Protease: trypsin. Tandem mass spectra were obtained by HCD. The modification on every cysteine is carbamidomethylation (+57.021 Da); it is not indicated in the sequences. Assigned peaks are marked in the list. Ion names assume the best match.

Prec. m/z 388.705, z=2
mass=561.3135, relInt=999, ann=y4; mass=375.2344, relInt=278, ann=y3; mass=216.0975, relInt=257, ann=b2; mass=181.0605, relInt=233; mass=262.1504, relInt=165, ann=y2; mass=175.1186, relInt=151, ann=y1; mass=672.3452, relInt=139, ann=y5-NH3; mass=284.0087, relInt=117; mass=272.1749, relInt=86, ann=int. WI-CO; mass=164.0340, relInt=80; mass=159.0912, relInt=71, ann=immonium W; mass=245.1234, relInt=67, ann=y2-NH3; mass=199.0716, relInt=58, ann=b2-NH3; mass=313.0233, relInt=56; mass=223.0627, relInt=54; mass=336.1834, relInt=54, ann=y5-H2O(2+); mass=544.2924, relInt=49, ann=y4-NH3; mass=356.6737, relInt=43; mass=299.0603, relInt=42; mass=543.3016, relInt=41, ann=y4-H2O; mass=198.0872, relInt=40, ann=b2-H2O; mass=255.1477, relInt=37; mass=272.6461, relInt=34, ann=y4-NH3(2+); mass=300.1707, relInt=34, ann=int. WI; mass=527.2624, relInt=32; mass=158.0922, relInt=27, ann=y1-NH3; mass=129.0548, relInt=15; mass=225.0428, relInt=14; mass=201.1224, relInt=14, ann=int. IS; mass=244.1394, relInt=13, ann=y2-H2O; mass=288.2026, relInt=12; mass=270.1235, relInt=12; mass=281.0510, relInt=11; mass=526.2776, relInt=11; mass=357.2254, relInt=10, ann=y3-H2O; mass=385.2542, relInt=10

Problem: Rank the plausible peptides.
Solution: SQWISR
Conf.: 95%